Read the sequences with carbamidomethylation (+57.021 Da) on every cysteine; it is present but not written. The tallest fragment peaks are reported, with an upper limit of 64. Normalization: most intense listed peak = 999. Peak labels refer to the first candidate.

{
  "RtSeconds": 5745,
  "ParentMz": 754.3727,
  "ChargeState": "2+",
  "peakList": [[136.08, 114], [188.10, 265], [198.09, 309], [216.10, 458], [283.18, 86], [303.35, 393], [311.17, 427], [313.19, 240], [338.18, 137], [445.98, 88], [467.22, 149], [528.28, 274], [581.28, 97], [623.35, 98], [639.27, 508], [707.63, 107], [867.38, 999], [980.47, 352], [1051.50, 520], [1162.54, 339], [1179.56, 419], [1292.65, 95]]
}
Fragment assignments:
ion	m/z
y2	338.18
y3	467.22
y5	639.27
y7	867.38
y8	980.47
y9	1051.50
y10	1179.56
y11	1292.65
b2	216.10
b5	528.28
y10-NH3	1162.54
y10-H2O^2	581.28
b2-H2O	198.09
b3-H2O	311.17
b6-H2O	623.35
a2	188.10
IQA internal	313.19
imm. Y	136.08
Rank 1: NTIQAIIN[Deamidated]GDEYR - 0.98
Mods: deamidation on N8
Chemical formula: C64H102N18O24
Calculated mass: 1506.7314 Da
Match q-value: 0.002
From protein: Methyl-accepting chemotaxis sensory transducer (NAMH_0656, B9L8W0)
Precursor neutral mass: 1506.731 Da

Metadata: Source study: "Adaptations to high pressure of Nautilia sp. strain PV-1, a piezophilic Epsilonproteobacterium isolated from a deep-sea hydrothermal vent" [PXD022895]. Species sampled: Nautilia sp. PV-1. The sample: strain: PV-1; material: cells; genome: NZ_CP026530. Enzymatic digestion was performed using trypsin. The instrument used was Q Exactive HF.